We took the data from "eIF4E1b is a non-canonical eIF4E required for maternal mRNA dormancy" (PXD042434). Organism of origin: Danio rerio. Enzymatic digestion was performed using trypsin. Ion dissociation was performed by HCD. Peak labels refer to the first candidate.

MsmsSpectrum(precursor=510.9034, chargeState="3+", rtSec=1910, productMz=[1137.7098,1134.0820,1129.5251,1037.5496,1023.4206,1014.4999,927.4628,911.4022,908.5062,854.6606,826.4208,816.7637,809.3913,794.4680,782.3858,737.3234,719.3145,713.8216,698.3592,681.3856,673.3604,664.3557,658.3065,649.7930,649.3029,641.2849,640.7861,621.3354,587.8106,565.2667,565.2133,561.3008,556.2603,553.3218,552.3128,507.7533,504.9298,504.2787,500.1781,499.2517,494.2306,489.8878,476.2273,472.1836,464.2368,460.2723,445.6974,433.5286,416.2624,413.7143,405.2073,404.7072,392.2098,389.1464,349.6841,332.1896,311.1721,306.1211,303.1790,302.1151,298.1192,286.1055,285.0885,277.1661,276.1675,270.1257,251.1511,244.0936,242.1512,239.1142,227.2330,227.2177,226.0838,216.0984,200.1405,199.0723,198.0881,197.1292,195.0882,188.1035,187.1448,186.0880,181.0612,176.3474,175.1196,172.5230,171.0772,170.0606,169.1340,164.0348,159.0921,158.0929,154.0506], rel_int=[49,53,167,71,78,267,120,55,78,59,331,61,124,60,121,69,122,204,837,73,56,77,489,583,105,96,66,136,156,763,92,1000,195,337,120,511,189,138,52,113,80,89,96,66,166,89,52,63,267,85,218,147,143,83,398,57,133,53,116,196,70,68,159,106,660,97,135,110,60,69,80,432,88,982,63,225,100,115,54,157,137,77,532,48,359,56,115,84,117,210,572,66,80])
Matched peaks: 175.1196 [y_1] | 276.1675 [y_2] | 405.2073 [y_3] | 504.2787 [y_4] | 561.3008 [y_5] | 698.3592 [y_6] | 349.6841 [y_6²⁺] | 826.4208 [y_7] | 413.7143 [y_7²⁺] | 927.4628 [y_8] | 464.2368 [y_8²⁺] | 1014.4999 [y_9] | 507.7533 [y_9²⁺] | 1129.5251 [y_10] | 565.2667 [y_10²⁺] | 658.3065 [y_11²⁺] | 216.0984 [b_2] | 158.0929 [y_1-NH3] | 809.3913 [y_7-NH3] | 404.7072 [y_7-H2O²⁺] | 556.2603 [y_10-H2O²⁺] | 649.3029 [y_11-H2O²⁺] | 649.7930 [y_11-NH3²⁺] | 713.8216 [y_12-NH3²⁺] | 198.0881 [b_2-H2O] | 199.0723 [b_2-NH3] | 500.1781 [b_4-NH3] | 188.1035 [a_2] | 195.0882 [internal-HG] | 302.1151 [internal-WD] | 389.1464 [internal-WDS] | 159.0921 [Imm-W]
Top hit: SQWDSTQHGVETR
Posterior probability: 99%
PTMs: none
Monoisotopic mass: 1529.6859 Da
Intensity explained: 60%
Bond coverage: 11 of 12
Species: Danio rerio
Precursor neutral mass: 1529.688 Da
Order taken from the database: S1-Q2